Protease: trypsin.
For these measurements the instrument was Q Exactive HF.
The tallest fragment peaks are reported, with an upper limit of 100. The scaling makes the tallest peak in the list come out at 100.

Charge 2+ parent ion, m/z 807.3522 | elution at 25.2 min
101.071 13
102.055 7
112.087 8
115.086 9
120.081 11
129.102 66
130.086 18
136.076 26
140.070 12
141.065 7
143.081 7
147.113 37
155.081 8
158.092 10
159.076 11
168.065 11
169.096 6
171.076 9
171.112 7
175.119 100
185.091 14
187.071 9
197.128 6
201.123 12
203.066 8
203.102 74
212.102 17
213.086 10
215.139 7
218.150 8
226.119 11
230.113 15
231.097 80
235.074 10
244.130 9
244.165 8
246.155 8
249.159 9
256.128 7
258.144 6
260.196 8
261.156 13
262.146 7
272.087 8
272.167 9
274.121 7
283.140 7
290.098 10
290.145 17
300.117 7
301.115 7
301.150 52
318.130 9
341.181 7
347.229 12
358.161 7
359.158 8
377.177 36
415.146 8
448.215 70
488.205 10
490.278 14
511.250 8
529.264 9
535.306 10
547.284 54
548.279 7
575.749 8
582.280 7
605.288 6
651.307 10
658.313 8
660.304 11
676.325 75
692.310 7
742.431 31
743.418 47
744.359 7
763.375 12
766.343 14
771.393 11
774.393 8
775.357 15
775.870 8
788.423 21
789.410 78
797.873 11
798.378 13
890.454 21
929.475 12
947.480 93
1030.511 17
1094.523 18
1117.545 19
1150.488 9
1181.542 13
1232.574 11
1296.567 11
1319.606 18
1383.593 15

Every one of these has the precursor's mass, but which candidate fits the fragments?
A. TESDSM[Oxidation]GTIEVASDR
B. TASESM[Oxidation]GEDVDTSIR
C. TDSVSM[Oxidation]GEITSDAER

Choose A, TESDSM[Oxidation]GTIEVASDR.

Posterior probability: 0.99
Ions assigned:
mz,ion
102.055,imm(E)
112.087,imm(R-NH3)
141.065,int. GT-H2O
158.092,y1-NH3+
159.076,int. GT
171.112,int. VA
175.119,y1+
197.128,int. TI-H2O
203.066,int. SD
203.102,a2+
213.086,b2-H2O+
215.139,int. TI
231.097,b2+
235.074,int. SM[Oxidation]
258.144,int. VAS
272.087,int. SDS-H2O
290.098,int. SDS
290.145,y2+
300.117,b3-H2O+
318.130,b3+
377.177,y3+
415.146,b4-H2O+
448.215,y4+
529.264,y5-H2O+
547.284,y5+
582.280,y11-H2O++
658.313,y6-H2O+
660.304,y13-CH4SO++
676.325,y6+
692.310,y13++
771.393,y7-H2O+
775.357,precursor-CH4SO++
789.410,y7+
890.454,y8+
929.475,y9-H2O+
947.480,y9+
1030.511,y10-CH4SO+
1094.523,y10+
1117.545,y11-CH4SO+
1181.542,y11+
1232.574,y12-CH4SO+
1296.567,y12+
1319.606,y13-CH4SO+
1383.593,y13+